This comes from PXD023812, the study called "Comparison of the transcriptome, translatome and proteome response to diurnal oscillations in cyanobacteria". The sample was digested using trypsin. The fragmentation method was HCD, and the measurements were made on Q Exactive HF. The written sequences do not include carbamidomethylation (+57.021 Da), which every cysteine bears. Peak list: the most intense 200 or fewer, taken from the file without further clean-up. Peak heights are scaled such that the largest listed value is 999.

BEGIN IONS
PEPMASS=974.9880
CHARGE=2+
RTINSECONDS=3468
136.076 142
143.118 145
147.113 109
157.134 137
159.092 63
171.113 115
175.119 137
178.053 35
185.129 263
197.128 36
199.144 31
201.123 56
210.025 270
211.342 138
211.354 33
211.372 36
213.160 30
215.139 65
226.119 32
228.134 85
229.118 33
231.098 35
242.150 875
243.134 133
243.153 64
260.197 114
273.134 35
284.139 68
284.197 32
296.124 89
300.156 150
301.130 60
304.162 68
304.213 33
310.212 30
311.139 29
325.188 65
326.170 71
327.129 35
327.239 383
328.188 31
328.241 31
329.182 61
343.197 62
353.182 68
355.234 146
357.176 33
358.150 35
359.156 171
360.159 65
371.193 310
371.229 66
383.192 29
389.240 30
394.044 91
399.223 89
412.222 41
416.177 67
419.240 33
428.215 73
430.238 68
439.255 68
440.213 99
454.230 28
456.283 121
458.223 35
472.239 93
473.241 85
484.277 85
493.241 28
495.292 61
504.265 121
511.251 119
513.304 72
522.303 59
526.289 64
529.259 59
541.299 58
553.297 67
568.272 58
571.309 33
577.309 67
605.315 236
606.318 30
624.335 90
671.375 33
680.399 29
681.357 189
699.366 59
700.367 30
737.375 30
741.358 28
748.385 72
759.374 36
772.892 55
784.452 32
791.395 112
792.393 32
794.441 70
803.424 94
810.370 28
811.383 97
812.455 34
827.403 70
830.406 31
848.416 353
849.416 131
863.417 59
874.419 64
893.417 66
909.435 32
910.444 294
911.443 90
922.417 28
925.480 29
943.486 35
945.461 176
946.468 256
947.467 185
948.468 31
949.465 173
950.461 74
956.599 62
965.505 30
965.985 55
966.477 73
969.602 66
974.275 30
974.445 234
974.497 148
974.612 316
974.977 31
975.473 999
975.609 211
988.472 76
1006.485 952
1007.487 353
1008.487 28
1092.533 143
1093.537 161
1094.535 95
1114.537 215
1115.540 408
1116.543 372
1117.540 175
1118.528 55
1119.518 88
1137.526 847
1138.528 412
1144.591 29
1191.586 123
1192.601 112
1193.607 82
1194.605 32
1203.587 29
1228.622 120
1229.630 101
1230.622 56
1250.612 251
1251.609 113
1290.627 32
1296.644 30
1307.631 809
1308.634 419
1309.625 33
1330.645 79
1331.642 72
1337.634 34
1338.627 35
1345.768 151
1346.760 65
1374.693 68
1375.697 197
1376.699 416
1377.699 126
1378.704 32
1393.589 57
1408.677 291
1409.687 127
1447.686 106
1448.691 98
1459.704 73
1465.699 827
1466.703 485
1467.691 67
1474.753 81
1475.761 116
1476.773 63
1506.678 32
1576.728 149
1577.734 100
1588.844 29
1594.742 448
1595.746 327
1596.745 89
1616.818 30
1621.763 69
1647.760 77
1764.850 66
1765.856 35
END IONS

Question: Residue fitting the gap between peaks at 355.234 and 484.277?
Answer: Measured gap 129.043 versus residue mass 129.043: a match to glutamate (E).

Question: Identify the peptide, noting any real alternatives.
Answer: IAGLEGTGLMGTGWTDELK
Reliability: firm, 99%

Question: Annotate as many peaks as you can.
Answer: 143.118 int(GL-CO), 147.113 y1, 157.134 a2, 159.092 W immonium, 171.113 int(GL), 185.129 b2, 215.139 int(LE-CO), 242.150 b3, 243.134 int(LE), 243.153 b3+i, 260.197 y2, 300.156 int(GLE), 327.239 a4, 328.241 a4+i, 329.182 int(GTGL), 355.234 b4, 357.176 int(GLEG), 371.193 int(AGLE), 371.229 y3-H2O, 389.240 y3, 456.283 a5, 484.277 b5, 504.265 y4, 513.304 a6, 541.299 b6, 605.315 y5, 606.318 y5+i, 624.335 b7-H2O, 671.375 a8, 681.357 b8-H2O, 699.366 b8, 700.367 b8+i, 784.452 a9, 791.395 y6, 792.393 y6+i, 794.441 b9-H2O, 812.455 b9, 830.406 y7-H2O, 848.416 y7, 849.416 y7+i, 874.419 y17-NH3^2, 909.435 y18-H2O^2, 925.480 b10-H2O, 943.486 b10, 949.465 y8, 950.461 y8+i, 965.985 precursor-H2O^2, 966.477 precursor-NH3^2, 988.472 y9-H2O, 1006.485 y9, 1007.487 y9+i, 1008.487 y9+2i, 1119.518 y10-H2O, 1137.526 y10, 1138.528 y10+i, 1250.612 y11, 1251.609 y11+i, 1307.631 y12, 1308.634 y12+i, 1408.677 y13, 1409.687 y13+i, 1447.686 y14-H2O, 1448.691 y14-H2O+i, 1465.699 y14, 1466.703 y14+i, 1576.728 y15-H2O, 1577.734 y15-H2O+i, 1594.742 y15, 1595.746 y15+i, 1596.745 y15+2i, 1764.850 y17, 1765.856 y17+i

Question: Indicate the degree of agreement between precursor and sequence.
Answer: That is an error of +0.1 ppm, since the calculated m/z is 974.9879.

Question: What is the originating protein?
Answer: Pyridine nucleotide-disulfide oxidoreductase domain-containing protein 2 (crtO, Q55808), residues 418 to 436.